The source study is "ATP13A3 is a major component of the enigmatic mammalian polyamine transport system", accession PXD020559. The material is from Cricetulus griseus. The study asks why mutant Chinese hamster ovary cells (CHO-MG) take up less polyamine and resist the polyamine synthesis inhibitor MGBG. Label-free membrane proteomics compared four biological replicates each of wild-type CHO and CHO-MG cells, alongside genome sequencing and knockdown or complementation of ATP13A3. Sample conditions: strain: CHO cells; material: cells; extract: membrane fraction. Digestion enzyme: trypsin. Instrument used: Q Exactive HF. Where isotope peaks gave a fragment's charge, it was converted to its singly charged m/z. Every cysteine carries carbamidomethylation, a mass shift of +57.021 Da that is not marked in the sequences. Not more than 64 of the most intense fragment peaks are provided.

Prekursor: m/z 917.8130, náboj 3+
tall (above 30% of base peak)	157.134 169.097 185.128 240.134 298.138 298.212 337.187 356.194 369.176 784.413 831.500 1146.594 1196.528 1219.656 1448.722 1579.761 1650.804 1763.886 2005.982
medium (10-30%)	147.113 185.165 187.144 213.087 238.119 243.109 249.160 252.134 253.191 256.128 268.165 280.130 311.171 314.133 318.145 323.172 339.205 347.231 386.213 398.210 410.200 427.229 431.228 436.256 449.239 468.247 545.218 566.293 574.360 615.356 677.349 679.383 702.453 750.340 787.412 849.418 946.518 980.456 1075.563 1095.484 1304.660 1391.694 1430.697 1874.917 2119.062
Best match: ALLYTAINQLAMGSGTAEDEKNISLK
Assignment confidence: very high
Calculated monoisotopic mass: 2750.4160 Da
Mass error: +0.4 ppm
Matched intensity: 50%
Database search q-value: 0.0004
Neutral mass: 2750.417 Da
Ion assignments: 1650.804 is y16 | 1448.722 is y14 | 185.128 is b2 | 1579.761 is y15 | 157.134 is a2 | 298.212 is b3 | 2005.982 is y19 | 1146.594 is y10 | 1763.886 is y17 | 356.194 is internal INQ | 831.500 is y7 | 1304.660 is y12 | 243.109 is internal NQ | 347.231 is y3 | 1391.694 is y13 | 427.229 is internal AINQ | 946.518 is y8 | 2119.062 is y20 | 449.239 is internal LYTA | 147.113 is y1 | 1874.917 is y18-NH3 | 615.356 is b6-H2O | 702.453 is y6 | 574.360 is y5 | 1075.563 is y9 | 1430.697 is y14-H2O